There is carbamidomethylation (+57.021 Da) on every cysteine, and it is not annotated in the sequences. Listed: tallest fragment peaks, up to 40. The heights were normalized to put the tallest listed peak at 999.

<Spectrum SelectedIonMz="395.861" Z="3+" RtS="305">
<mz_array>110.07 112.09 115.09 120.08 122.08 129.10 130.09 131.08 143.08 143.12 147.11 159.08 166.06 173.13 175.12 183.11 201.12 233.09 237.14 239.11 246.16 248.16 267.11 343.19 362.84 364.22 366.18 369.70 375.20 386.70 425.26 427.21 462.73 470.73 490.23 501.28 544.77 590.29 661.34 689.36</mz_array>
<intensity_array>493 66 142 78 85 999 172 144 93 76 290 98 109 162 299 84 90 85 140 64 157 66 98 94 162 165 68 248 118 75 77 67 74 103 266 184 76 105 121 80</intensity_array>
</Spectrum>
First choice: VHEMAKDEAR
Estimated probability: 0.99
Chemical formula: C48H80N16O17S; Monoisotopic mass: 1184.5608 Da; Explained intensity: 30%; Bonds covered: 8 of 9; Precursor neutral mass: 1184.561 Da; Termini: one end was not made by the enzyme; Order not fixed by the main ion series: A5-K6
Annotated peaks: Imm-H 110.07, y1 175.12, y4 490.23, y9^3 362.84, y2 246.16, b2 237.14, y3 375.20, y6 689.36, b3 366.18, Imm-R-17 112.09

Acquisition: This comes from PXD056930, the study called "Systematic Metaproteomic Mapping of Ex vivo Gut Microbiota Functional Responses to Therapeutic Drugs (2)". Recorded for this sample: organism: human gut metagenome; material: feces (ex vivo cultured gut microbiota). Digestion enzyme: trypsin. Fragment spectra were generated by HCD and measured on Orbitrap Exploris 480.